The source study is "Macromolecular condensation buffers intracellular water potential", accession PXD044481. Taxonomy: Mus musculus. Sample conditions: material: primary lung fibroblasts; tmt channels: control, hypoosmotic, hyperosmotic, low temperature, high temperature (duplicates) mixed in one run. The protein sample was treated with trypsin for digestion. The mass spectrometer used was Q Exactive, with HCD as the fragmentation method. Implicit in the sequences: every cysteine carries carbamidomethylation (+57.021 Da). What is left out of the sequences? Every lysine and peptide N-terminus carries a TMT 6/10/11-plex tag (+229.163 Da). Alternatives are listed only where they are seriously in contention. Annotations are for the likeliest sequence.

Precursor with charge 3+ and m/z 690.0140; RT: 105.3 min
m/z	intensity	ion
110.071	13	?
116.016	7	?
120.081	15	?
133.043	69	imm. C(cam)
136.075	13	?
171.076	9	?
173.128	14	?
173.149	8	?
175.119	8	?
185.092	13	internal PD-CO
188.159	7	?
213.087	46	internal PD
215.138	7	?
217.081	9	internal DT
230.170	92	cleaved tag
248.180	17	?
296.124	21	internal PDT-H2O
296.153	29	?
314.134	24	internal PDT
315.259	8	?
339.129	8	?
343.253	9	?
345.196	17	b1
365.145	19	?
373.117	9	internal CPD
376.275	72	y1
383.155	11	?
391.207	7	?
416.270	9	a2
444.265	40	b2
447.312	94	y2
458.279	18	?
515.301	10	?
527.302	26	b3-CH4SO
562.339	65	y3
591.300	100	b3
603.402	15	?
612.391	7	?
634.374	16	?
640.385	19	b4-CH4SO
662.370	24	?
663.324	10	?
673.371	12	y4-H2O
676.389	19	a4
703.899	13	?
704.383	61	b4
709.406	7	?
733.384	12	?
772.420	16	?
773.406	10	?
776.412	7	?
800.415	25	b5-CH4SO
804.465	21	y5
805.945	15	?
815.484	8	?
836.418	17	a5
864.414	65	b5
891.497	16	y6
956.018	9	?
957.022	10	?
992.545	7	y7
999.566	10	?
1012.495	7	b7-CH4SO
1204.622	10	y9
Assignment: DVM[Oxidation]ICPDTSLEDAK 99%
Intensity explained: 70%; Cleavages seen: 11 of 13; Source protein: Parkinson disease protein 7 homolog (Park7, Q99LX0); Residues: 49-62; Species: Mus musculus; Precursor neutral mass: 2067.020 Da; Order not fixed by the main ion series: P6-D7, L10-E11